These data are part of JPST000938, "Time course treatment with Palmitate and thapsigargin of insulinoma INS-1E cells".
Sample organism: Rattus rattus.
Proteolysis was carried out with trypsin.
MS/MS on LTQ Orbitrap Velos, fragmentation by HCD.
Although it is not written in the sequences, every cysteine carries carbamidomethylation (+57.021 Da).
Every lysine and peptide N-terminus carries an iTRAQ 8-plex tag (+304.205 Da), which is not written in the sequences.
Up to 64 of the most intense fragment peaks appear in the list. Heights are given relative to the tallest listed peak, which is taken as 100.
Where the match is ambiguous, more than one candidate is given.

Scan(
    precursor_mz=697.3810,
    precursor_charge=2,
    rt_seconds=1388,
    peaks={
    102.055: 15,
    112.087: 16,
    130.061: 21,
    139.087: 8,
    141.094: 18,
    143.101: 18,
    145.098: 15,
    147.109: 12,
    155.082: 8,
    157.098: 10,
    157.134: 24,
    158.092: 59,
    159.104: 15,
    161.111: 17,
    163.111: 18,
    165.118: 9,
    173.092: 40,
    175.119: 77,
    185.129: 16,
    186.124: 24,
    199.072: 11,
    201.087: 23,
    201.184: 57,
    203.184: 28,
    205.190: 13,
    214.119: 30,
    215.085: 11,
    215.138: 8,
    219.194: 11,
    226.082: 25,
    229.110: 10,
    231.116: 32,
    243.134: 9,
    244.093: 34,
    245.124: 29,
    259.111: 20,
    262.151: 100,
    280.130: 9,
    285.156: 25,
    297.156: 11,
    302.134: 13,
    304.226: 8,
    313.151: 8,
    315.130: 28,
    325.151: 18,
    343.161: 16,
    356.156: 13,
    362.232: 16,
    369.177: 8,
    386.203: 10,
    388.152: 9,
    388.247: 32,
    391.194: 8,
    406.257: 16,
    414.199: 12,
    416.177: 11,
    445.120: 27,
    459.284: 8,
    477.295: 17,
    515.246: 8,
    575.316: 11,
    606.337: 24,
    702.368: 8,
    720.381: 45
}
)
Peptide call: TAENVAIESR (99%)
Mods: only the fixed ones
Chemical formula: C51[13C]7H100N17[15N]O21
Error: -3.0 ppm
Intensity explained: 41%
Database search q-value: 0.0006
Protein match: SH3 and multiple ankyrin repeat domains protein 2 (Shank2, Q9QX74)
Stretches of unproven order: A6-I7
Marked peaks:
102.055: immonium E
112.087: immonium R-NH3
158.092: y1-NH3
175.119: y1
245.124: y2-NH3
262.151: y2
285.156: internal NVA
315.130: internal AEN
325.151: internal ENV-H2O
343.161: internal ENV
386.203: y7-NH3 2+
391.194: y3
406.257: b1
414.199: internal AENV
459.284: b2-H2O
477.295: b2
575.316: y5
606.337: b3
702.368: b4-H2O
720.381: b4